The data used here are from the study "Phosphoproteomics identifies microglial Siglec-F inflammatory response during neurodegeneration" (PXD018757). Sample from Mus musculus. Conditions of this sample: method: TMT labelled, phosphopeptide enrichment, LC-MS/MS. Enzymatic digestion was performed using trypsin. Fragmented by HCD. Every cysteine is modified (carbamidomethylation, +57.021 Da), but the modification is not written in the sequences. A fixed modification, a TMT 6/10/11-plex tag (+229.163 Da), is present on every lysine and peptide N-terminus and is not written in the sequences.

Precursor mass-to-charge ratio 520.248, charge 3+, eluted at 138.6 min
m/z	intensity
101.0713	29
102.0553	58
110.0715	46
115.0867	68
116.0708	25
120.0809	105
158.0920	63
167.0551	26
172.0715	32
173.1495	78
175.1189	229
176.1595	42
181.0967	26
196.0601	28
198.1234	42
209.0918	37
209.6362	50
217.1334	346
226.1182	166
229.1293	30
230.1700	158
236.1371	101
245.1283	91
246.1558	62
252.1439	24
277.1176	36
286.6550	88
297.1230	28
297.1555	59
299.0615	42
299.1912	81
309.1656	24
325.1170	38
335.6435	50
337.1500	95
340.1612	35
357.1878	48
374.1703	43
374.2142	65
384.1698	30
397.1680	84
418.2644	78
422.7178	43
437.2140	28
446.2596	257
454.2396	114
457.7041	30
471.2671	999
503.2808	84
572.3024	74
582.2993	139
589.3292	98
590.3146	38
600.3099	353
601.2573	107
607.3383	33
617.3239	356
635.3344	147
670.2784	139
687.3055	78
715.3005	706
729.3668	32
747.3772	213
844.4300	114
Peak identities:
101.07: immonium Q
102.06: immonium E
120.08: immonium F
158.09: y1-NH3
172.07: internal-GN
175.12: y1
198.12: internal-PQ-CO
217.13: internal-PF-CO
226.12: internal-PQ
229.13: y2-NH3
230.17: intact tag
236.14: y4^2+
245.13: internal-PF
246.16: y2
277.12: internal-FE
297.16: internal-PQA
357.19: y3-NH3
374.17: internal-PFE
374.21: y3
397.17: b1
422.72: y7^2+
446.26: b2-H3PO4
454.24: y4-NH3
471.27: y4
503.28: b3-H3PO4
582.30: y5-H2O
600.31: y5
601.26: b3
617.32: b4-H3PO4
687.31: a4
715.30: b4
729.37: y6-H2O
747.38: y6
844.43: y7
Peptide: S[+79.9663]FGNPFEPQAR [confident]
PTMs: phosphorylation on S1
Molecular formula: C64[13C]4H101N17[15N]O22P
Matched intensity: 77%
Bond coverage: 9 of 10
Neutral mass: 1557.722 Da
Order not shown by the fragments: F2-G3